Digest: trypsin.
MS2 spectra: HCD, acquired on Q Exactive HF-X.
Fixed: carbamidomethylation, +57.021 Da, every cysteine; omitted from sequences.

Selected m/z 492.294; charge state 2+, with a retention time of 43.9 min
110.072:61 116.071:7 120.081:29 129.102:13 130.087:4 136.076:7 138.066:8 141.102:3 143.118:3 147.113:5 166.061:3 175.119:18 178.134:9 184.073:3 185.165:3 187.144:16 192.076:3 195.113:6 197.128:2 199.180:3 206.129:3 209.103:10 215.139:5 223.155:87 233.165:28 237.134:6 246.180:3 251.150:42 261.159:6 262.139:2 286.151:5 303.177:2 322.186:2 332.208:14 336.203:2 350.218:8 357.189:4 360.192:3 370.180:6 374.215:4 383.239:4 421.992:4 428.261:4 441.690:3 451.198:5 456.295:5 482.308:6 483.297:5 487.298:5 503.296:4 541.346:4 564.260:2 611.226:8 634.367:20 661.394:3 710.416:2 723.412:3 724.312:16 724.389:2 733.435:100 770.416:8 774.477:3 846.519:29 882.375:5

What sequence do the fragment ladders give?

For precursor m/z 492.294 and charge 2+: neutral mass 982.573 Da.

The y-ion series, read from the C-terminus, with a start of 19.018 (water plus a proton):
y1 175.119: +156.101 = R
y2 303.177: +128.058 = Q
y3 374.215: +71.038 = A
y4 487.298: +113.083 = L/I
y5 634.367: +147.069 = F
y6 733.435: +99.068 = V
y7 846.519: +113.084 = L/I
From the final y ion to the full peptide (MH+): 137.06 = H

b ions, from the N-terminus, starting at a proton (1.007):
b2 251.150: +250.143 = possibly H + L/I (order not shown)
b3 350.218: +99.068 = V

Assigned peptide HIVFLAQR, theoretical mass 982.571 Da. Note that the steps do not separate L from I.

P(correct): 99%
Matched peaks: imm(H) = 110.072, imm(F) = 120.081, y_1 = 175.119, a_2 = 223.155, int. FL-CO = 233.165, b_2 = 251.150, int. FL = 261.159, y_2-NH3 = 286.151, y_2 = 303.177, b_3-H2O = 332.208, b_3 = 350.218, y_3-NH3 = 357.189, y_3 = 374.215, y_4 = 487.298, y_5 = 634.367, y_6 = 733.435, y_7 = 846.519